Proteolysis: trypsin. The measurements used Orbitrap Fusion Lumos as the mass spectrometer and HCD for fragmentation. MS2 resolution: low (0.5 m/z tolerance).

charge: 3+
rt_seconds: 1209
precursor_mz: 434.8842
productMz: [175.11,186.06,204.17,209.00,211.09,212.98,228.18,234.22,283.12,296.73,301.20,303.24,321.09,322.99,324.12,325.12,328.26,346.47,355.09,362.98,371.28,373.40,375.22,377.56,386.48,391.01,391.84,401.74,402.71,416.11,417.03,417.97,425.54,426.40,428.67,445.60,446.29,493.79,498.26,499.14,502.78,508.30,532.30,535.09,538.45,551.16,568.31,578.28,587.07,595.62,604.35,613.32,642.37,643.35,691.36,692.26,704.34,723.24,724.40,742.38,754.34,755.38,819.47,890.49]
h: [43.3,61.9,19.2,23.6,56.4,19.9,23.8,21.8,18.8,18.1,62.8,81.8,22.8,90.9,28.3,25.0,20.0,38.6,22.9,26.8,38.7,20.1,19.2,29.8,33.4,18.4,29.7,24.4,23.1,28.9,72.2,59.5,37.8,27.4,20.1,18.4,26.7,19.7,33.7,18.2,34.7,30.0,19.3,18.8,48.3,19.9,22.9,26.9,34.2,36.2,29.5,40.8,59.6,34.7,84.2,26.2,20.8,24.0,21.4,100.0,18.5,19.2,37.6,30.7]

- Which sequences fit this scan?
  INANAQSDADKR (confident, 99%)

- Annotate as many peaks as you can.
  y1 (175.11) | b2-NH3 (211.09) | b2 (228.18) | y2 (303.24) | y6 2+ (346.47) | y9 2+ (502.78) | y10 2+ (538.45) | y11 2+ (595.62) | y5 (604.35) | y6 (691.36) | y6 isotope (692.26) | y7 (819.47) | y8 (890.49)

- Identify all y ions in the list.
  y1, y2, y5, y6, y7, y8, y9, y10 and y11.

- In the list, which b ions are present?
  b2.

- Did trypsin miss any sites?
  Missed after K11; count 1.

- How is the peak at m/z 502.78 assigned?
  That's y9 2+ at m/z 502.78, in other words the last 9 residues (NAQSDADKR), charge 2+.